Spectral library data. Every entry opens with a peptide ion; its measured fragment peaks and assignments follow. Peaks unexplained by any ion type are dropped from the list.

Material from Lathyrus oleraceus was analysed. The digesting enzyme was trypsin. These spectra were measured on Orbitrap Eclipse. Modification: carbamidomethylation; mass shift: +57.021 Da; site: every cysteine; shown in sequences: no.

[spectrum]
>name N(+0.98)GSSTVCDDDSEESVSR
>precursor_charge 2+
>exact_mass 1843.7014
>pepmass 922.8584
ProductMz|intensity|label
173.056|3|b2
175.118|4|y1
260.087|8|b3
262.151|8|y2
329.109|6|b4-H2O
347.116|2|b4
361.218|3|y3
430.157|12|b5-H2O
448.169|6|b5
448.252|10|y4
519.241|2|a6
529.227|11|b6-H2O
547.240|2|b6
577.292|7|y5
649.751|5|y11^2+
699.277|3|y12^2+
706.336|4|y6
793.368|17|y7
908.398|13|y8
1023.425|17|y9
1138.451|29|y10
1280.464|6|y11-H2O
1281.458|7|y11-NH3
1298.482|100|y11
1397.549|28|y12
1498.597|12|y13
Certainty: high, 98%

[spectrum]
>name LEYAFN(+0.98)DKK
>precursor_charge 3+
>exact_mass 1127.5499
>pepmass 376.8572
ProductMz|intensity|label
84.044|9|E-H2O immonium
84.080|23|K-NH3 immonium
86.096|39|L/I immonium
102.055|7|E immonium
120.080|69|F immonium
129.102|60|y1-H2O
130.086|17|y1-NH3
136.075|100|Y immonium
147.113|22|y1
207.112|31|int YA-CO
215.139|37|a2
235.108|12|int YA
243.134|29|b2
244.129|7|y4-H2O^2+
257.197|6|y2-H2O
275.207|36|y2
359.156|8|int N(+0.98)DK
390.234|23|y3
406.197|9|b3
487.250|7|y4-H2O
505.261|45|y4
634.318|6|y5-H2O
652.328|32|y5
723.364|24|y6
Certainty: high, 99%